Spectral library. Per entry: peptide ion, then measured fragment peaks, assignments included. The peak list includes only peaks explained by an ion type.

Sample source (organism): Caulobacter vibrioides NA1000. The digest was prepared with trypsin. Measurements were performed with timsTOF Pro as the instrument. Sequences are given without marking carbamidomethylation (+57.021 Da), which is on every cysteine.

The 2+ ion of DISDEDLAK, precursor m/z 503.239
  201.122[0.043] a2+
  331.230[0.020] y3+
  360.104[0.013] int DED
  446.260[0.042] y4+
  447.136[0.040] int SDED
  473.182[0.013] int DEDL
  557.289[0.036] y5-H2O+
  575.301[0.078] y5+
  690.325[0.093] y6+
  777.361[1.000] y7+
Estimated probability: 0.99

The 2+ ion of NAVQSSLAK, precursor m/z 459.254
  267.142[0.041] b3-H2O+
  285.156[0.072] b3+
  413.208[0.067] b4+
  505.299[0.502] y5+
  615.343[0.093] y6-H2O+
  616.329[0.276] y6-NH3+
  633.353[1.000] y6+
  732.421[0.724] y7+
  803.470[0.144] y8+
Estimated probability: 0.98

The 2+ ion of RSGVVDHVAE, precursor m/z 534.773
  318.165[0.039] y3+
  372.237[0.040] a4+
  400.225[0.037] b4+
  452.737[0.024] b9-NH3++
  499.302[0.087] b5+
  525.770[0.059] precursor-H2O++
  597.307[0.023] b6-NH3+
  614.320[0.284] b6+
  723.385[0.230] a7+
  733.369[0.026] b7-H2O+
  751.383[0.971] b7+
  832.441[0.040] b8-H2O+
  921.486[0.239] b9+
  1068.541[1.000] precursor+
Estimated probability: 0.95

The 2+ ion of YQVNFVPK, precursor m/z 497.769
  214.118[0.044] int VN
  244.164[0.273] y2+
  264.132[0.029] a2+
  275.100[0.042] b2-NH3+
  292.127[0.238] b2+
  302.678[0.024] y5++
  343.235[0.065] y3+
  361.184[0.433] int VNF
  391.193[0.035] b3+
  460.251[0.215] int VNFV
  489.244[0.098] int QVNF
  489.258[0.130] precursor-NH3++
  505.236[0.037] b4+
  587.315[0.127] y5-NH3+
  604.346[0.362] y5+
  624.314[0.033] a5+
  635.277[0.053] b5-NH3+
  652.309[0.128] b5+
  686.382[0.035] y6-NH3+
  703.413[1.000] y6+
  734.356[0.027] b6-NH3+
  814.441[0.295] y7-NH3+
  831.468[0.296] y7+
Estimated probability: 0.99